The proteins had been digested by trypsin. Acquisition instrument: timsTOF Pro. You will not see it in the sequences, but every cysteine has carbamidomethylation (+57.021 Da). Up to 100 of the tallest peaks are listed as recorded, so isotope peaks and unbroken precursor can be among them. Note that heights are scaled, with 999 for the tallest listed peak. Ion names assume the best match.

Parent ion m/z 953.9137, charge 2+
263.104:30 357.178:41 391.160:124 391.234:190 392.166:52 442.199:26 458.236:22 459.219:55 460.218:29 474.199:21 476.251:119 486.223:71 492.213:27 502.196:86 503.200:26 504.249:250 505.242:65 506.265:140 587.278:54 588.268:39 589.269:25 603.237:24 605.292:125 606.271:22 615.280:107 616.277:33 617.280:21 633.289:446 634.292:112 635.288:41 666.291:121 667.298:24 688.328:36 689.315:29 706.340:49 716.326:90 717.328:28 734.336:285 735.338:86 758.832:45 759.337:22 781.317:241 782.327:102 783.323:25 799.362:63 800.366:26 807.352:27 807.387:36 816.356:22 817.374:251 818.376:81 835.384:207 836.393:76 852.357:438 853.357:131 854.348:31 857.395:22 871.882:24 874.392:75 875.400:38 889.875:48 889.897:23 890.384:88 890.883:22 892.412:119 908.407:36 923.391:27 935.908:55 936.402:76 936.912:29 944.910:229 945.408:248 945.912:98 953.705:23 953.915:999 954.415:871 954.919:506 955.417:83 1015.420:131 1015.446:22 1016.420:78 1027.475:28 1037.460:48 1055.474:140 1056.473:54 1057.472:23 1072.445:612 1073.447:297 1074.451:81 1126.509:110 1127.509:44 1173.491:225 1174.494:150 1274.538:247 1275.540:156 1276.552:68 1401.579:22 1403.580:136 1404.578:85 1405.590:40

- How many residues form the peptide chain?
  The peptide has 17 residues.

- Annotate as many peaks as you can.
  y(3): 391.234
y(4): 506.265
y(5): 666.291
y(6): 781.317
y(7): 852.357
y(8): 1015.420
y(9): 1072.445
y(10): 1173.491
y(11): 1274.538
y(12): 1403.580
y(13) 2+: 758.832
y(14) 2+: 816.356
y(15) 2+: 889.875
b(4): 391.160
b(5): 504.249
b(6): 633.289
b(7): 734.336
b(8): 835.384
b(9): 892.412
b(10): 1055.474
b(11): 1126.509
b(13): 1401.579
y(14)-H2O 2+: 807.352
b(6)-H2O: 615.280
b(7)-H2O: 716.326
b(8)-H2O: 817.374
b(9)-H2O: 874.392
b(10)-H2O: 1037.460
a(5): 476.251
a(6): 605.292
a(7): 706.340
a(8): 807.387
a(10): 1027.475
prec-H2O 2+: 944.910
prec 2+: 953.915
int FD: 263.104
b(4) M+1: 392.166
b(6) M+1: 634.292
y(5) M+1: 667.298
b(7)-H2O M+1: 717.328
b(7) M+1: 735.338
y(13) 2+ M+1: 759.337
y(6) M+1: 782.327
b(8)-H2O M+1: 818.376
b(8) M+1: 836.393
y(7) M+1: 853.357
b(9)-H2O M+1: 875.400
y(15) 2+ M+1: 890.384
y(15) 2+ M+2: 890.883
prec-H2O 2+ M+1: 945.408
prec-H2O 2+ M+2: 945.912
prec 2+ M+1: 954.415
prec 2+ M+2: 954.919
prec 2+ M+3: 955.417
y(8) M+1: 1016.420
b(10) M+1: 1056.473
b(10) M+2: 1057.472
y(9) M+1: 1073.447
y(9) M+2: 1074.451
b(11) M+1: 1127.509
y(10) M+1: 1174.494
y(11) M+1: 1275.540
y(11) M+2: 1276.552
y(12) M+1: 1404.578
y(12) M+2: 1405.590

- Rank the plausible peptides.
  GAFDLETTGYADCDPFK, probability 99%